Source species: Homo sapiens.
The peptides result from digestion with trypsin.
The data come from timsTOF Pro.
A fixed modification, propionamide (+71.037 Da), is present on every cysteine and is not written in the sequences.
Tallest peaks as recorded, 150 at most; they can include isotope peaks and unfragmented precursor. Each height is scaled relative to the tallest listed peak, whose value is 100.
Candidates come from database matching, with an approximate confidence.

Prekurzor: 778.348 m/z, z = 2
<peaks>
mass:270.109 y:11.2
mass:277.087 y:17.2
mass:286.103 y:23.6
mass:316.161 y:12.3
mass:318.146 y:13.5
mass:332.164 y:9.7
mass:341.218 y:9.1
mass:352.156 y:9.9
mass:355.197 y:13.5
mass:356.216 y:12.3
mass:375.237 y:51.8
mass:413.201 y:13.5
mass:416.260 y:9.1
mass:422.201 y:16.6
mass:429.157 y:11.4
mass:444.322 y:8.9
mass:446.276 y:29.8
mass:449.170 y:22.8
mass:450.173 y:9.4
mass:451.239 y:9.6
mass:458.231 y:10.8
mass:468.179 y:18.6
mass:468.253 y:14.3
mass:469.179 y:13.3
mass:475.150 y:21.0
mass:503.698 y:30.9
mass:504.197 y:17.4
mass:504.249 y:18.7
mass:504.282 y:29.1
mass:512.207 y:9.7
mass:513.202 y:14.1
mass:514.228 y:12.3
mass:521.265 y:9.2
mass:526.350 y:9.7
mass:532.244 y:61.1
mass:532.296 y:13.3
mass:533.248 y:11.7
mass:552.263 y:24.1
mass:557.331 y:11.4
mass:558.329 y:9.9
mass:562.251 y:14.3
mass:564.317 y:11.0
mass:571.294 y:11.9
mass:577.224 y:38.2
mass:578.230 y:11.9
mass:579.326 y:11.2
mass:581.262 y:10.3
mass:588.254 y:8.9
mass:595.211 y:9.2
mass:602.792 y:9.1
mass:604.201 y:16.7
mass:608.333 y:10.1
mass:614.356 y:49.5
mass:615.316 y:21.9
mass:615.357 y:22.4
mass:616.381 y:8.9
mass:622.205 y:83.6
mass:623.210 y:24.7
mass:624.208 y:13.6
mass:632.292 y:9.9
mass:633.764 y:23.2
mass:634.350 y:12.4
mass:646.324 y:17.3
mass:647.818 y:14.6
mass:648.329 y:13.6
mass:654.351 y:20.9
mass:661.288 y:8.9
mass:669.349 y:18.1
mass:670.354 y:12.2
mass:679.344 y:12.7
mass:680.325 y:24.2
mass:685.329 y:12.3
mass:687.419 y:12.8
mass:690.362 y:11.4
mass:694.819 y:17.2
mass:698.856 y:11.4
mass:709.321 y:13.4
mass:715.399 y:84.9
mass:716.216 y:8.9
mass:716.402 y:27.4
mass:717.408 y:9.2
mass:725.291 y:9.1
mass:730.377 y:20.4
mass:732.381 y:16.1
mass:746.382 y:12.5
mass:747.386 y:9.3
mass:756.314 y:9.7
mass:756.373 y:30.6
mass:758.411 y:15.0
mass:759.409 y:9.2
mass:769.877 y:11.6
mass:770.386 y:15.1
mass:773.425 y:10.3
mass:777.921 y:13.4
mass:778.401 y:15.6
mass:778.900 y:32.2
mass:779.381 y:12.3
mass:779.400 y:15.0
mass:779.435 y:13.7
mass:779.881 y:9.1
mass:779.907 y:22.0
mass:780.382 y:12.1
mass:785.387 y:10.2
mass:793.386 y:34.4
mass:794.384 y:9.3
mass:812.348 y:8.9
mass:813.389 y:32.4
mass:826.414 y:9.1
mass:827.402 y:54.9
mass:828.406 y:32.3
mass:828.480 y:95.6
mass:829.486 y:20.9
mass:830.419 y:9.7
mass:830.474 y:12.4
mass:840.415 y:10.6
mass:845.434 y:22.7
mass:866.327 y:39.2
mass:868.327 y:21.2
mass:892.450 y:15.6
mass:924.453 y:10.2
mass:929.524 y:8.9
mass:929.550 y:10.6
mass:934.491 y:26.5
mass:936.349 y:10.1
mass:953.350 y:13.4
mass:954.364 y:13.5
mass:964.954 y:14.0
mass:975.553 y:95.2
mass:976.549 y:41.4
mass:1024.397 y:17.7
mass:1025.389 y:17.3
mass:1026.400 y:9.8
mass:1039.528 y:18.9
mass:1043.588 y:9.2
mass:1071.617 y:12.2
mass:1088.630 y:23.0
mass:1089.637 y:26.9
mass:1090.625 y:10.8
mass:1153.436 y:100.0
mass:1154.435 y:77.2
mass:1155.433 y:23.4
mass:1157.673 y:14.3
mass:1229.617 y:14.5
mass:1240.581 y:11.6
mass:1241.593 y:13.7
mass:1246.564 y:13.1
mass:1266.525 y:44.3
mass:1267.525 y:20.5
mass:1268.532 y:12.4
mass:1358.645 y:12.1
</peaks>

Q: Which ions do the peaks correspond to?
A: 532.296 y5, 690.362 y7, 934.491 y9, 277.087 b2, 622.205 b5, 866.327 b7, 953.350 b8, 1024.397 b9, 1153.436 b10, 1266.525 b11, 475.150 b4-18, 604.201 b5-18, 623.210 b5 isotope, 624.208 b5 2nd isotope, 1154.435 b10 isotope, 1155.433 b10 2nd isotope, 1267.525 b11 isotope, 1268.532 b11 2nd isotope

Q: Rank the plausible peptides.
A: M(+15.99)EDTEPFSAELLSA
Posterior probability: 99%

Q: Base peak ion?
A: m/z: 1153.436 | Ion: b10 | Description: the first 10 residues (MEDTEPFSAE), charge 1+

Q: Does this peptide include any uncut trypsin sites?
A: None were missed.

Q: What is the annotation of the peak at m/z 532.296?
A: m/z 532.296 corresponds to y5, i.e. the last 5 residues (ELLSA), charge 1+.